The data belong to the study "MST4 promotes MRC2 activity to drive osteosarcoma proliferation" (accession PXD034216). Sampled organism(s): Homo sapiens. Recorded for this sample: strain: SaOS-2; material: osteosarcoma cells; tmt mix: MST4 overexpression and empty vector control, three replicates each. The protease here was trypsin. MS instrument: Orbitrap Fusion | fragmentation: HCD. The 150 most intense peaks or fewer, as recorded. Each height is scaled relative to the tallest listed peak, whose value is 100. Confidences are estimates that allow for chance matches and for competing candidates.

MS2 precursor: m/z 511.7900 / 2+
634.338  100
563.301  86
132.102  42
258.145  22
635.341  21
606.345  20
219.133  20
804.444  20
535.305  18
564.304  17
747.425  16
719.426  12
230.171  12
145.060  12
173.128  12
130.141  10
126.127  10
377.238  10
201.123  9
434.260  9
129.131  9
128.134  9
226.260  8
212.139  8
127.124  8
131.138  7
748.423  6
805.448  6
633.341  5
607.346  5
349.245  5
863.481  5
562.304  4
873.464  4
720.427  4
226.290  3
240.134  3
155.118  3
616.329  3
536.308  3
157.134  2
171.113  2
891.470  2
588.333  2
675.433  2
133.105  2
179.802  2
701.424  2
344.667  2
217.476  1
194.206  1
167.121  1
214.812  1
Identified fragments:
- 132.102: y1 +L
- 219.133: y2 +S
- 377.238: b1 +[TMT6plex]-F
- 434.260: b2 +G
- 563.301: b3 +E
- 634.338: b4 +A
- 747.425: b5 +L
- 804.444: b6 +G
- 891.470: b7 +S
- 201.123: y2-H2O
- 258.145: y3-H2O
- 616.329: b4-H2O
- 873.464: b7-H2O
- 349.245: a1
- 535.305: a3
- 606.345: a4
- 719.426: a5
- 863.481: a7
- 145.060: int(GS)
- 171.113: int(LG)
- 230.171: intact tag
- 126.127: tag reporter
- 127.124: tag reporter
- 128.134: tag reporter
- 129.131: tag reporter
- 130.141: tag reporter
- 131.138: tag reporter
- 133.105: y1+i
- 536.308: a3+i
- 564.304: b3+i
- 607.346: a4+i
- 635.341: b4+i
- 720.427: a5+i
- 748.423: b5+i
- 805.448: b6+i
Ranked matches:
- [TMT6plex]-FGEALGSL (prob. 0.99)
Modifications: a TMT 6/10/11-plex tag on the N-terminus
Elemental formula: C44[13C]4H76N9[15N]O14
Theoretical neutral mass: 1021.5647 Da
Share of listed intensity explained: 89%
Source protein: Phosphatidylserine decarboxylase proenzyme, mitochondrial (PISD, Q9UG56)
Residues: 402-409
Protein's organism: Homo sapiens
Order taken from the database: none